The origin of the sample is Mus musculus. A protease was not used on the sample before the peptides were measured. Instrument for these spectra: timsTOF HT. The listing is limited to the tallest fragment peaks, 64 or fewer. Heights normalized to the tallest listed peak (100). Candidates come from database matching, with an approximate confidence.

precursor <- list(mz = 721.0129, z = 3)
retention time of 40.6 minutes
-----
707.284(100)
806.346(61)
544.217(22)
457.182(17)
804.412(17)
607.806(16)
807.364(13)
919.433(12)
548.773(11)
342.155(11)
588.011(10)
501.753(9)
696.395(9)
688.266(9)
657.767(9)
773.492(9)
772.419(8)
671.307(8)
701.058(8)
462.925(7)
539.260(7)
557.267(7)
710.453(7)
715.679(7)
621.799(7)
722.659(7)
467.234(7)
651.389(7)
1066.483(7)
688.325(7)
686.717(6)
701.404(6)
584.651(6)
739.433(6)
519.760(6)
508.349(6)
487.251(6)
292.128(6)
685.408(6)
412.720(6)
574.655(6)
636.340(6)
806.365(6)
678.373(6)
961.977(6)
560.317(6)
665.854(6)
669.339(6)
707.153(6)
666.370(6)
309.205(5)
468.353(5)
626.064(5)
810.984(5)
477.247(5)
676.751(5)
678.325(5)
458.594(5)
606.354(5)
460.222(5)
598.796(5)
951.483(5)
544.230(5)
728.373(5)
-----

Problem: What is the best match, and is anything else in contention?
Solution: ASIKTDSTFSGFLVYSDWH (0.99)

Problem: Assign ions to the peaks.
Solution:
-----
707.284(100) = y5
806.346(61) = y6
544.217(22) = y4
457.182(17) = y3
804.412(17) = b8
607.806(16) = none
807.364(13) = none
919.433(12) = y7
548.773(11) = none
342.155(11) = y2
588.011(10) = none
501.753(9) = none
696.395(9) = none
688.266(9) = none
657.767(9) = none
773.492(9) = none
772.419(8) = none
671.307(8) = none
701.058(8) = none
462.925(7) = none
539.260(7) = b11-H2O++
557.267(7) = none
710.453(7) = none
715.679(7) = none
621.799(7) = b12++
722.659(7) = none
467.234(7) = b9-H2O++
651.389(7) = none
1066.483(7) = y8
688.325(7) = none
686.717(6) = none
701.404(6) = none
584.651(6) = none
739.433(6) = none
519.760(6) = b10++
508.349(6) = none
487.251(6) = none
292.128(6) = int. FSG
685.408(6) = none
412.720(6) = none
574.655(6) = none
636.340(6) = none
806.365(6) = none
678.373(6) = none
961.977(6) = none
560.317(6) = none
665.854(6) = none
669.339(6) = b13-H2O++
707.153(6) = none
666.370(6) = none
309.205(5) = none
468.353(5) = none
626.064(5) = none
810.984(5) = none
477.247(5) = none
676.751(5) = none
678.325(5) = none
458.594(5) = none
606.354(5) = none
460.222(5) = y7++
598.796(5) = none
951.483(5) = b9
544.230(5) = none
728.373(5) = none
-----

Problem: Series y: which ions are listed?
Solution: y2, y3, y4, y5, y6, y7 and y8.